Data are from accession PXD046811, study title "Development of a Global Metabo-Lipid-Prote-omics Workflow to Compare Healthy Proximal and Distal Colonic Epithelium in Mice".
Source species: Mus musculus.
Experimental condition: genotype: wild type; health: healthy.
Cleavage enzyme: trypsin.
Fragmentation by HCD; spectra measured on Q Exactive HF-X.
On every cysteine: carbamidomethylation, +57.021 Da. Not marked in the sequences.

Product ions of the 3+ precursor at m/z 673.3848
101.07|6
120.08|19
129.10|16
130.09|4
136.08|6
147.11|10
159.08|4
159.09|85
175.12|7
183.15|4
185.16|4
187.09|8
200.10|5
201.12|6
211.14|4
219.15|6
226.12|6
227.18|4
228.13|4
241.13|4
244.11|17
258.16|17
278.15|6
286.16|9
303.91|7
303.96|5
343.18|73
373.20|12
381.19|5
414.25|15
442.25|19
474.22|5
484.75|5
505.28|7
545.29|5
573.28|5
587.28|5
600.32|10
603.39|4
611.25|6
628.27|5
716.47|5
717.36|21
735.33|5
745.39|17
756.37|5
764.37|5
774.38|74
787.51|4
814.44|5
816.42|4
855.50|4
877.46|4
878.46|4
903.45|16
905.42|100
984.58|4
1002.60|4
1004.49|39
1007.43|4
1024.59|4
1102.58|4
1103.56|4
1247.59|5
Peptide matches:
1. KIYVVLAQSISAPQFPEK - 0.90
Modified residues: none
Calculated monoisotopic mass: 2017.1248 Da
Backbone bonds with an ion: 10 of 17
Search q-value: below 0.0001
Protein: Phosphatidylcholine transfer protein (Pctp, P53808)
Location: 129-146
Precursor neutral mass: 2017.133 Da
Ion assignments:
  101.07 immonium Q
  120.08 immonium F
  129.10 y1-H2O
  130.09 y1-NH3
  136.08 immonium Y
  147.11 y1
  373.20 y3
  603.39 b5
  716.47 b6
  745.39 y6
  787.51 b7
  816.42 y7
  903.45 y8
  984.58 b9-H2O
  1002.60 b9
  1103.56 y10